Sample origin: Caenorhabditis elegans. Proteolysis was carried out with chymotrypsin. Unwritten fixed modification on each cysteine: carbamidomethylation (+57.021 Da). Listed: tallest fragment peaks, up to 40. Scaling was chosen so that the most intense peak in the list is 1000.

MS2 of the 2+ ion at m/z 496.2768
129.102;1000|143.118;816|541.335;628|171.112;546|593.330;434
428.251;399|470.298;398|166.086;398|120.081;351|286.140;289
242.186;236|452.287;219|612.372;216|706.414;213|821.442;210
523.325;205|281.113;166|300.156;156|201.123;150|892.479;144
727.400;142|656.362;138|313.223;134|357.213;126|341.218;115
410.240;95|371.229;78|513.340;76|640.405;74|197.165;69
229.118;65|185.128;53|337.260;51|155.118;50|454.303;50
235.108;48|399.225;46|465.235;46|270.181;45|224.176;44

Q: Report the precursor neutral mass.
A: The value is 990.539 Da, the product of (m/z − 1.00728) and 2.

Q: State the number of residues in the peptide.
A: A total of 9 residues.

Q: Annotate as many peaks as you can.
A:
166.086 y1
281.113 y2
465.235 y4
593.330 y5
706.414 y6
821.442 y7
892.479 y8
171.112 b2
286.140 b3
399.225 b4
640.405 b6
143.118 a2
371.229 a4
185.128 internal LA
201.123 internal DI-CO
229.118 internal DI
242.186 internal IK
300.156 internal ADI
313.223 internal KLA
357.213 internal DIK
428.251 internal ADIK
470.298 internal DIKL
120.081 Imm-F

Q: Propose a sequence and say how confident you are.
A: VADIKLADF
Confidence: high

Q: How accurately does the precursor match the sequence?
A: By calculation the m/z is 496.2766, which means an error of +0.5 ppm.